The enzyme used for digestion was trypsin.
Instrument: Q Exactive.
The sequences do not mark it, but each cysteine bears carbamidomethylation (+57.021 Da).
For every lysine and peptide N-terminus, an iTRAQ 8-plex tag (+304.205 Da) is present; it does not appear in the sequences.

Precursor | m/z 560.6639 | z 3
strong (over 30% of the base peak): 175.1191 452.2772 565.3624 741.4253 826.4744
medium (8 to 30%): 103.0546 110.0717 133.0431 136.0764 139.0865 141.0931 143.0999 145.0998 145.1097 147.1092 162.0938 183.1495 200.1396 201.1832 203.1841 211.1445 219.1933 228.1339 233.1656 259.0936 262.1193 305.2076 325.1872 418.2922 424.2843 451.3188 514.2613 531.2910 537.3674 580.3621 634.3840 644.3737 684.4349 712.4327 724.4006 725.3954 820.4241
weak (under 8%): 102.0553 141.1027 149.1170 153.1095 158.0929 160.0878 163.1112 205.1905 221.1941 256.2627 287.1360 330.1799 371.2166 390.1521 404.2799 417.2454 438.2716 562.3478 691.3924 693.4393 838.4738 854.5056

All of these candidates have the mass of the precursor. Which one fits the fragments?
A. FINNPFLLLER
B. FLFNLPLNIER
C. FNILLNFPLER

Candidate B, FLFNLPLNIER. Matched b and y ions: 4 for A, 11 for B and 3 for C.

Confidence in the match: high
What each peak is:
| m/z | ion |
|---|---|
| 741.4253 | y6 |
| 452.2772 | b1 |
| 565.3624 | b2 |
| 175.1191 | y1 |
| 826.4744 | b4 |
| 531.2910 | y4 |
| 644.3737 | y5 |
| 325.1872 | internal NLP |
| 183.1495 | internal LP-CO |
| 424.2843 | a1 |
| 712.4327 | b3 |
| 211.1445 | internal LP |
| 537.3674 | a2 |
| 200.1396 | internal NL-CO |
| 262.1193 | internal FN |
| 228.1339 | internal NL |
| 724.4006 | y6-NH3 |
| 684.4349 | a3 |
| 514.2613 | y4-NH3 |
| 102.0553 | Imm-E |
| 854.5056 | y7 |
| 417.2454 | y3 |
| 371.2166 | y6^2 |
| 438.2716 | internal NLPL |
| 287.1360 | y2-NH3 |
| 158.0929 | y1-NH3 |